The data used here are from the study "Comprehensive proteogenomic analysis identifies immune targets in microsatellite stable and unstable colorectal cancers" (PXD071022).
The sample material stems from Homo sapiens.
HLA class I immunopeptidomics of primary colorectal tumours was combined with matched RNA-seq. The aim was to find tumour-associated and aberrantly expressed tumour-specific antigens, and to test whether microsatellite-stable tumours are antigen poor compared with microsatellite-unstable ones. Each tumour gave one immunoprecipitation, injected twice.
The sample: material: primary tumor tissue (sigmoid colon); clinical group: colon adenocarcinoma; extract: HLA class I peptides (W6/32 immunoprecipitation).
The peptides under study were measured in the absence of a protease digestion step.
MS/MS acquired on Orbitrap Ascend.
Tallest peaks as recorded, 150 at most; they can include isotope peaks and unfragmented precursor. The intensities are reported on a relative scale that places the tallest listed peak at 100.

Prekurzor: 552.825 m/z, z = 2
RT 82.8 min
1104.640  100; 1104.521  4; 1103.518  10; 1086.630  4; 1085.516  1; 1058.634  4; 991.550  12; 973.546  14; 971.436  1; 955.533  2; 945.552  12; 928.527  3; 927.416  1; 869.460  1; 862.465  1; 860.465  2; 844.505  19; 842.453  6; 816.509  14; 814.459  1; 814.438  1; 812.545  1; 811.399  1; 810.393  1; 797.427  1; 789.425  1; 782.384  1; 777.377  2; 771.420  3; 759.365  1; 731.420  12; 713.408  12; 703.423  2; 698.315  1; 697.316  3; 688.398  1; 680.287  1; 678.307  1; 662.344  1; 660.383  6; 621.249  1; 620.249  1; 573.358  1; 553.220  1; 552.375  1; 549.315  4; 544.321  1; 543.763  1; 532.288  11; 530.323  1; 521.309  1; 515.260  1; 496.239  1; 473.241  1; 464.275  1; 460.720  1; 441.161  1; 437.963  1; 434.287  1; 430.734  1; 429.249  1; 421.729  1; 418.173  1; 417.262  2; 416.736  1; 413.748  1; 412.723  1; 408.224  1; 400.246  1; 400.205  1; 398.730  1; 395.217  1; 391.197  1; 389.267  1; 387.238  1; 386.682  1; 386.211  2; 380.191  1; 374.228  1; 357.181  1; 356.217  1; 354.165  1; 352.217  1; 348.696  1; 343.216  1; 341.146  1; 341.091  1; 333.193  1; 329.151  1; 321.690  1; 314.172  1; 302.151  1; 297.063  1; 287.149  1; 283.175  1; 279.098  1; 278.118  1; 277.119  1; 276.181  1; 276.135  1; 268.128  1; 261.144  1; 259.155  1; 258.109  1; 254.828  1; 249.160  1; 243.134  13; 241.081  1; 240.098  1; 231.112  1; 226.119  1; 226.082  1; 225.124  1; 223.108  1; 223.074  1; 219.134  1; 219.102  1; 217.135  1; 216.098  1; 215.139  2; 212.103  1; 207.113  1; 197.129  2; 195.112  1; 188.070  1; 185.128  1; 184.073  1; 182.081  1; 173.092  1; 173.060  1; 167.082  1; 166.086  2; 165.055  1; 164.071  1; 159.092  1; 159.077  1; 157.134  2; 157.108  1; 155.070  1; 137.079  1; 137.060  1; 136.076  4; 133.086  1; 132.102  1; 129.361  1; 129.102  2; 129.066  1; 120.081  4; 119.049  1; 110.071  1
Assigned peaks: y1 +L 132.102 | y2 +E 261.144 | y3 +L 374.228 | y5 +KA 573.358 | b3 +RFL 417.262 | b4 +D 532.288 | b5 +K 660.383 | b6 +A 731.420 | b7 +L 844.505 | b8 +E 973.546 | y2-H2O 243.134 | y3-H2O 356.217 | b2-NH3 287.149 | b4-NH3 515.260 | b5-H2O^2 321.690 | b6-H2O 713.408 | b7-H2O^2 413.748 | b8-H2O 955.533 | a2 276.181 | a3 389.267 | a6 703.423 | a7 816.509 | a8 945.552 | precursor 1104.640 | internal-ALE 314.172 | imm(F) 120.081
Best hit: RFLDKALEL
How sure: 0.99
Calculated monoisotopic mass: 1103.6339 Da
Bond coverage: 6 of 8
Protein: Phosphoserine aminotransferase (PSAT1, Q9Y617)
Species: Homo sapiens